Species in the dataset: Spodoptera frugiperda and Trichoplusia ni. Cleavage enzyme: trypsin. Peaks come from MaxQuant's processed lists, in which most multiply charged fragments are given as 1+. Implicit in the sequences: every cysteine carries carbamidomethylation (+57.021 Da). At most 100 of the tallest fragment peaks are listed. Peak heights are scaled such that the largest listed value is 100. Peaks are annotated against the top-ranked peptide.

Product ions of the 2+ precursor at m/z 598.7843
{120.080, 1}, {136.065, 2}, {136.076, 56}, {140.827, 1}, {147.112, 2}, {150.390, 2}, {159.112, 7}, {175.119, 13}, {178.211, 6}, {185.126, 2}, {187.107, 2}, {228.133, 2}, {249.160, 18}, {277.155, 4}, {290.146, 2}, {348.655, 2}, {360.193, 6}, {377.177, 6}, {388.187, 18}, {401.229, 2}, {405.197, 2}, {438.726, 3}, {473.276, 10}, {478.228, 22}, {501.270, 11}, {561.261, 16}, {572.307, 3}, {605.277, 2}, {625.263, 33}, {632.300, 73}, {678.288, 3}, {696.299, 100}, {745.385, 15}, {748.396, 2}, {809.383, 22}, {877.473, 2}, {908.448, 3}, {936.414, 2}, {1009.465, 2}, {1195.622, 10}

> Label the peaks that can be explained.
y6	696.299
y6-CH4SO	632.300
imm(Y)	136.076
y5	625.263
y7	809.383
y4	478.228
internal-LY-CO	249.160
b3	388.187
y5-CH4SO	561.261
y7-CH4SO	745.385
y1	175.119
b4	501.270
a4	473.276
a3	360.193
y3	377.177
internal-LY	277.155
b5	572.307
y8-CH4SO	908.448
y6-H2O	678.288
y6 2+	348.655
y2	290.146
y7 2+	405.197

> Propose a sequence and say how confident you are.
{"[Gln->pyro-Glu]-QLYIAM[Oxidation]TSDR": 0.99}